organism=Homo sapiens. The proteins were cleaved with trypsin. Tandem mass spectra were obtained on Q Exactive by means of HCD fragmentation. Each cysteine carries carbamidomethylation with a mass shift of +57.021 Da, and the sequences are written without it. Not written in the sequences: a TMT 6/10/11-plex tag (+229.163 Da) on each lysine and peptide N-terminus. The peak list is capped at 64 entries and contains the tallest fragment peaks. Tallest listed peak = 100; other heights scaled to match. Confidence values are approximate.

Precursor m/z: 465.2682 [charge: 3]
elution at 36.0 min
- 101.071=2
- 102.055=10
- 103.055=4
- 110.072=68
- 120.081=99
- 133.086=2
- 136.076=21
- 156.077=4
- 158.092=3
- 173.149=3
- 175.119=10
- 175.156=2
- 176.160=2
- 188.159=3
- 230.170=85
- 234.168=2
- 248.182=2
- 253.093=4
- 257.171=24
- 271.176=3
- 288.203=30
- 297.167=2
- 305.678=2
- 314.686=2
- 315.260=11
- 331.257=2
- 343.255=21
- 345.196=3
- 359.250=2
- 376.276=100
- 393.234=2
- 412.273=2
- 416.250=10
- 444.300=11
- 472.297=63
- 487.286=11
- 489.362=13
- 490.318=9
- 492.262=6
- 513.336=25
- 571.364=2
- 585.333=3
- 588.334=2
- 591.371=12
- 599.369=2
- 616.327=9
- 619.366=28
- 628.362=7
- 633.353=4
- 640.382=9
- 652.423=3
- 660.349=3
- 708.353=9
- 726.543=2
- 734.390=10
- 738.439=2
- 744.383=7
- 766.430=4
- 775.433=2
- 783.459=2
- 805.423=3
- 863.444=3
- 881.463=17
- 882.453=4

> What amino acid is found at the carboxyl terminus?
Lysine (K)

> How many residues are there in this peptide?
Residue count: 7.

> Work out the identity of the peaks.
imm E at 102.055, imm H at 110.072, imm F at 120.081, cleaved tag at 230.170, int(DH) at 253.093, y2++ at 257.171, y3-H2O++ at 305.678, y3++ at 314.686, a1 at 315.260, b1 at 343.255, y1-NH3 at 359.250, y1 at 376.276, a2 at 444.300, b2 at 472.297, y2 at 513.336, a3 at 591.371, b3 at 619.366, y3 at 628.362, a4 at 738.439, b4 at 766.430, y4 at 775.433, b5-H2O at 863.444, b5 at 881.463

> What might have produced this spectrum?
1) LEFFDHK (99%)